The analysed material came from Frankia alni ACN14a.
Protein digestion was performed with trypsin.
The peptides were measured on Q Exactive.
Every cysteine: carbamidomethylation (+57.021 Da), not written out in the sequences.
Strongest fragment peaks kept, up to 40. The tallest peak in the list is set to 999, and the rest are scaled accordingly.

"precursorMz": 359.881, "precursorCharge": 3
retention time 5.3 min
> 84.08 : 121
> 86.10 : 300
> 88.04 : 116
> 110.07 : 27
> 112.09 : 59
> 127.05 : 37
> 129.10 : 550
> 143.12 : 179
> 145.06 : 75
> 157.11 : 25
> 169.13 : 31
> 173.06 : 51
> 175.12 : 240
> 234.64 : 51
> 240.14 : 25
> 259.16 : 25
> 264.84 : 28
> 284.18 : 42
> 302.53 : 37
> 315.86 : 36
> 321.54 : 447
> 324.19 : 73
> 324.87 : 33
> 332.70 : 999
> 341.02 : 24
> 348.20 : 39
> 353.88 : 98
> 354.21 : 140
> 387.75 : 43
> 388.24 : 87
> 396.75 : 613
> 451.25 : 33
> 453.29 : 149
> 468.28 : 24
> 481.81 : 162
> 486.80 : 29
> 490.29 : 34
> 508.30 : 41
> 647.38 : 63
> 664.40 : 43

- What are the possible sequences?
    DGLKPVHRR (secure)

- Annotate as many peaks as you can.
  84.08 (immonium K-NH3); 86.10 (immonium L/I); 88.04 (a1); 110.07 (immonium H); 112.09 (immonium R-NH3); 145.06 (a2); 157.11 (y1-H2O); 173.06 (b2); 175.12 (y1); 234.64 (y3++); 264.84 (y6+++); 284.18 (y4++); 302.53 (y7+++); 321.54 (y8+++); 324.19 (y5-NH3++); 332.70 (y5++); 353.88 (p-H2O+++); 354.21 (p-NH3+++); 388.24 (y6-NH3++); 396.75 (y6++); 451.25 (y3-NH3); 453.29 (y7++); 468.28 (y3); 481.81 (y8++); 490.29 (internal-PVHR); 647.38 (y5-NH3); 664.40 (y5)